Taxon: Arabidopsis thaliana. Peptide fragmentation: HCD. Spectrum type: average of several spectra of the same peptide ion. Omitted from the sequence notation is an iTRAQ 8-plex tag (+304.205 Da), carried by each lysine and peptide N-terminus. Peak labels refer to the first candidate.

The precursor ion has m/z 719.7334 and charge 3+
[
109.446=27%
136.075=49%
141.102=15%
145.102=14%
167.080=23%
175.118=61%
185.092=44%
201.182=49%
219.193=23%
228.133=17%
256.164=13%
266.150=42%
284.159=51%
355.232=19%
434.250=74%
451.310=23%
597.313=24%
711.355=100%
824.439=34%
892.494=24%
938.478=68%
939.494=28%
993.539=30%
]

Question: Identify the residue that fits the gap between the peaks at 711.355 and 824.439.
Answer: Observed difference: 113.084. Matching residue: leucine or isoleucine (L/I). Residue mass: 113.084.

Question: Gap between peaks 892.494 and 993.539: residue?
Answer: A residue mass of 101.048, that of threonine (T), matches the observed gap of 101.045.

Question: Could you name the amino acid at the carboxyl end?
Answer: Arginine, R.

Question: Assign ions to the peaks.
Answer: 711.355: b_3, 434.250: b_1, 938.478: b_5, 175.118: y_1, 284.159: internal PSV, 136.075: immonium Y, 185.092: internal PS, 266.150: internal PSV-18, 824.439: b_4, 993.539: y_9, 939.494: b_5 M+1, 892.494: y_8, 597.313: b_2, 167.080: internal PS-18, 228.133: internal NL

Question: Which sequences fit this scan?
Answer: EYNLNLITTAPSVVYR
Reliability: confident